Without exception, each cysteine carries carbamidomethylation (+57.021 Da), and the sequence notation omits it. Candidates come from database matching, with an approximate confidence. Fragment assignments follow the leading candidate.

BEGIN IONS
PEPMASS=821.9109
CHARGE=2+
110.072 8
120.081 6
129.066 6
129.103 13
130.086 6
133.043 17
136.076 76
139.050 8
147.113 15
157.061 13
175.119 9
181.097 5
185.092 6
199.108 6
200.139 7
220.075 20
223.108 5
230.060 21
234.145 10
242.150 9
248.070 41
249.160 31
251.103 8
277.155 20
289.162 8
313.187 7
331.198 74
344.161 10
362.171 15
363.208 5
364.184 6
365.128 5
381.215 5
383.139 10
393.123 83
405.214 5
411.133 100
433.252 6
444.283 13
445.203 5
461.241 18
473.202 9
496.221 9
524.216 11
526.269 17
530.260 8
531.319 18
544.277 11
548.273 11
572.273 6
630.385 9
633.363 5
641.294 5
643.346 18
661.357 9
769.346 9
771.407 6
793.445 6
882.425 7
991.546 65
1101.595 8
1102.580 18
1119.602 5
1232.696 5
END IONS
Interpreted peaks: {"147.113": "y1 +K", "234.145": "y2 +S", "331.198": "y3 +P", "444.283": "y4 +L", "531.319": "y5 +S", "630.385": "y6 +V", "793.445": "y7 +Y", "991.546": "y9 +PT", "1119.602": "y10 +Q", "1232.696": "y11 +L", "248.070": "b2 +CS", "411.133": "b3 +Y", "524.216": "b4 +L", "129.103": "y1-18", "130.086": "y1-17", "313.187": "y3-18", "1101.595": "y10-18", "1102.580": "y10-17", "230.060": "b2-18", "393.123": "b3-18", "133.043": "a1", "220.075": "a2", "383.139": "a3", "496.221": "a4", "181.097": "int(PT-18)", "185.092": "int(PS)", "199.108": "int(PT)", "223.108": "int(SY-28)", "242.150": "int(LQ)", "249.160": "int(YL-28)", "251.103": "int(SY)", "277.155": "int(YL)", "344.161": "int(PTY-18)", "362.171": "int(PTY)", "364.184": "int(SYL)", "405.214": "int(YLQ)", "461.241": "int(PTYV)", "548.273": "int(PTYVS)", "661.357": "int(PTYVSL)", "136.076": "Imm-Y"}
Best candidate: CSYLQPTYVSLPSK
Posterior probability: 99%
Alternatives: none
Modified residues: only the fixed ones; Theoretical neutral mass: 1641.8072 Da; Bonds covered: 11 of 13; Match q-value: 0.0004; Organism: Spodoptera frugiperda; Order taken from the database: C1-S2, P6-T7

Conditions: Species in the dataset: Spodoptera frugiperda and Trichoplusia ni. Sample conditions: strain: Sf21; material: cells; extract: tryptic peptides, high pH reversed-phase prefractionated; method: MaxQuant Andromeda peak list, HCD FTMS. enzyme=trypsin. The peak lists were processed by MaxQuant, which moves fragments of known charge to their 1+ m/z.